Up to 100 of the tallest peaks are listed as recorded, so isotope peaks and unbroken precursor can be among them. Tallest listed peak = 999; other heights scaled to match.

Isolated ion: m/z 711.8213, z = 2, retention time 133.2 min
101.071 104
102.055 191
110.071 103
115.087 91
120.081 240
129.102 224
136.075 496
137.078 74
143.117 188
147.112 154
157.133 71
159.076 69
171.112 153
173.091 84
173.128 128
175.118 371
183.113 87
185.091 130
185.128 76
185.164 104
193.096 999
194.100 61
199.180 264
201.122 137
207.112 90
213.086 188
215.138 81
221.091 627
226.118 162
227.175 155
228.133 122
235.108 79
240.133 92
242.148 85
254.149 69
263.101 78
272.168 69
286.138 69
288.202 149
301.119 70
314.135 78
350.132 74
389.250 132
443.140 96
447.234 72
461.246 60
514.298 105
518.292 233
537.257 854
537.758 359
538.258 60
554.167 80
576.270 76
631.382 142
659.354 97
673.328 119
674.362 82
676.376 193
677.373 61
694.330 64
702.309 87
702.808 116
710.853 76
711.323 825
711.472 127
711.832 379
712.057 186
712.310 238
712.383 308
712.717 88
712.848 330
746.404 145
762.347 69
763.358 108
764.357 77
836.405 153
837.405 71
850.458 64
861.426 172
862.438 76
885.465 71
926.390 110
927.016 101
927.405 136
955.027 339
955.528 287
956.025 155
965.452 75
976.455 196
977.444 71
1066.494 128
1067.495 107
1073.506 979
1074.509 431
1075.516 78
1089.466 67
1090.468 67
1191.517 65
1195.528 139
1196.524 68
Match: GYEPDDDIETIR
Match probability: 99%
Explained intensity: 42%
Backbone bonds with an ion: 9 of 11
Observed mass: 1421.628 Da
Peak assignments:
mz,ion
102.055,immonium E
136.075,immonium Y
137.078,immonium Y M+1
175.118,y1
185.091,internal PD-CO
193.096,a2
194.100,a2 M+1
213.086,internal PD
215.138,internal TI
221.091,b2
288.202,y2
350.132,b3
389.250,y3
443.140,internal PDDD
518.292,y4
537.257,y9^2
537.758,y9^2 M+1
538.258,y9^2 M+2
746.404,y6
861.426,y7
976.455,y8
1073.506,y9
1074.509,y9 M+1
1075.516,y9 M+2

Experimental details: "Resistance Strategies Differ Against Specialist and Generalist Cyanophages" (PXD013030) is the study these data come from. The sample: organism: Synechococcus; treatment: cyanophage infection. Digested with trypsin. These are HCD spectra acquired on Q Exactive.